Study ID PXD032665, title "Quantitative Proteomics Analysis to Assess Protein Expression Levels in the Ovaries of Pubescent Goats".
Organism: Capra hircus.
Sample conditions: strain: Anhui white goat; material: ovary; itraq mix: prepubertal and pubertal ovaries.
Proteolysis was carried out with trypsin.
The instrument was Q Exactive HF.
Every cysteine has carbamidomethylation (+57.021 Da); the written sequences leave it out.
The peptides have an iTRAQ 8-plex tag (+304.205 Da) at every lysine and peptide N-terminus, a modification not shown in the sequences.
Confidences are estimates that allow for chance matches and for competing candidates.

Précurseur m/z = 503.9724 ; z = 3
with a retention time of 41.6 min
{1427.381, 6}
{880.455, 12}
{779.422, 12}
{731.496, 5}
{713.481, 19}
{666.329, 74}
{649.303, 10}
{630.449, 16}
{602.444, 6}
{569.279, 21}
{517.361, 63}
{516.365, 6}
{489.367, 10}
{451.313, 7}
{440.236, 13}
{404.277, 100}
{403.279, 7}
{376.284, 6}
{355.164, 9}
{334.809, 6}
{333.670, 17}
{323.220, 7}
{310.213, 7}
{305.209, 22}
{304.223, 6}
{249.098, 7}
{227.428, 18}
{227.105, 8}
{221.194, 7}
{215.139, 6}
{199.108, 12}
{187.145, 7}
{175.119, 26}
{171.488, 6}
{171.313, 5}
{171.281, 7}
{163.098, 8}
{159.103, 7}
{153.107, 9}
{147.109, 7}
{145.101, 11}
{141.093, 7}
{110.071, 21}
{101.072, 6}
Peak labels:
175.12: y1 +R
440.24: y3 +QH
569.28: y4 +E
666.33: y5 +P
333.67: y5++
779.42: y6 +L
880.46: y7 +T
404.28: b1 +V
517.36: b2 +L
630.45: b3 +L
731.50: b4 +T
649.30: y5-NH3
713.48: b4-H2O
376.28: a1
489.37: a2
602.44: a3
187.15: internal LT-CO
199.11: internal PE-CO
215.14: internal LT
227.11: internal PE
355.16: internal PEQ
101.07: Q immonium
110.07: H immonium
Candidate: VLLTLPEQHR
Reliability: 99%
Next best: nothing close
Modified residues: only the fixed ones
Calculated mass: 1508.8982 Da
Mass error: -1.8 ppm
Share of listed intensity explained: 73%